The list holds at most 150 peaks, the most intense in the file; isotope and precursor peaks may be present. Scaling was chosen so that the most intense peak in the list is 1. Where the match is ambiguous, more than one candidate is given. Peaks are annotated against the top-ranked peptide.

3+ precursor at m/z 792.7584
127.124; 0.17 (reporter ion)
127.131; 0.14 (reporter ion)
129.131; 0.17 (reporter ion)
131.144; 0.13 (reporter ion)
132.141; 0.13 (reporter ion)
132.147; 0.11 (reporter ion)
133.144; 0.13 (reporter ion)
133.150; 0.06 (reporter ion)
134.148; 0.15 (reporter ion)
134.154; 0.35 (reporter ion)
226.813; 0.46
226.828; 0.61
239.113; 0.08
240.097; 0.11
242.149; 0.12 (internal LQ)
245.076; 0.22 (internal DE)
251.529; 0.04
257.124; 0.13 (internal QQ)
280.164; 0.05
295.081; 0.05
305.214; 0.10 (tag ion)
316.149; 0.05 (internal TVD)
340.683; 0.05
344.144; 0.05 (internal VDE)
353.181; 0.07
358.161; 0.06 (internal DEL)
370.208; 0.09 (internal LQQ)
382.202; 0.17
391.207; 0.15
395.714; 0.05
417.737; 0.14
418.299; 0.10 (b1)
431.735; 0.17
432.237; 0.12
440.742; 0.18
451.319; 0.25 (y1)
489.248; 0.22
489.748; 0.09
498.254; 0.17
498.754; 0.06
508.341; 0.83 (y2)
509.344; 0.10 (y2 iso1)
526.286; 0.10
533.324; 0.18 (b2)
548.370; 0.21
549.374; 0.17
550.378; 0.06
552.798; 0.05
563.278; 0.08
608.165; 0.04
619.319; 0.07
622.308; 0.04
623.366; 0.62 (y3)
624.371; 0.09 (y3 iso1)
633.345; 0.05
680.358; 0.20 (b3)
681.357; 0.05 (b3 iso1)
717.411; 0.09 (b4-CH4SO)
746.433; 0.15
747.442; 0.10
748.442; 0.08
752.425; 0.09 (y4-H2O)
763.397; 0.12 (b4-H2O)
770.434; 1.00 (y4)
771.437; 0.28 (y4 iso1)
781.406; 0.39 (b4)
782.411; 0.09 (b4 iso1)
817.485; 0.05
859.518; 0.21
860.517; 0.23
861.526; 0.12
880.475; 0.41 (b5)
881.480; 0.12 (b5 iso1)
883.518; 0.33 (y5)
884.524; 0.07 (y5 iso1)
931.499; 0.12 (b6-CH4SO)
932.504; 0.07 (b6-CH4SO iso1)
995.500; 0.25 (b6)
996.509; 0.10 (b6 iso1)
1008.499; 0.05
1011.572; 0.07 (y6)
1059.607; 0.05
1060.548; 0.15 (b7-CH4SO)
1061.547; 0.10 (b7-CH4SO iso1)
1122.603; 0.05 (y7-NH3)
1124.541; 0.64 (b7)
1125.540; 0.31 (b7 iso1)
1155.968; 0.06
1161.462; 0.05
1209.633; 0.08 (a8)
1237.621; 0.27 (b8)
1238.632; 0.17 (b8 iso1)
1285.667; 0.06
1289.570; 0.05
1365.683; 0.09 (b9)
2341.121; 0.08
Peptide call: [+304.2071]-LDM[+15.9949]TVDELQQIFDGK[+304.2071] (very strong)
PTMs: a TMTpro tag on the N-terminus, oxidation on M3 and a TMTpro tag on K15; Formula: C92[13C]14H172N20[15N]4O34S; Mass error: -0.2 ppm; Share of listed intensity explained: 66%; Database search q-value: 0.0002; Source protein: LPS biosynthesis protein WbpG (wbpG, Q6MME4); Location: 348-362; Species: Bdellovibrio bacteriovorus; Measured neutral mass: 2375.253 Da; Order not fixed by the main ion series: none

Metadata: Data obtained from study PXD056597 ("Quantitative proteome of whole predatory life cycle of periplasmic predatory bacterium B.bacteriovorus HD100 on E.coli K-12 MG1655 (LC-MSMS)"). Organism: Bdellovibrio bacteriovorus HD100. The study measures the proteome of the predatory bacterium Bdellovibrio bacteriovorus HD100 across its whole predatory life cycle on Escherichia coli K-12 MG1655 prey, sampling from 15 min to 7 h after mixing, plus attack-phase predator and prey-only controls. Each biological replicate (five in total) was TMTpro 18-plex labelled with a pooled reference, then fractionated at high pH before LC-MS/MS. Conditions of this sample: strain: HD100 and K-12 MG1655; material: cell pellet; genotype: wild type; medium: Ca/HEPES buffer. The peptides come from proteins digested with trypsin. The mass spectrometer was Orbitrap Fusion Lumos.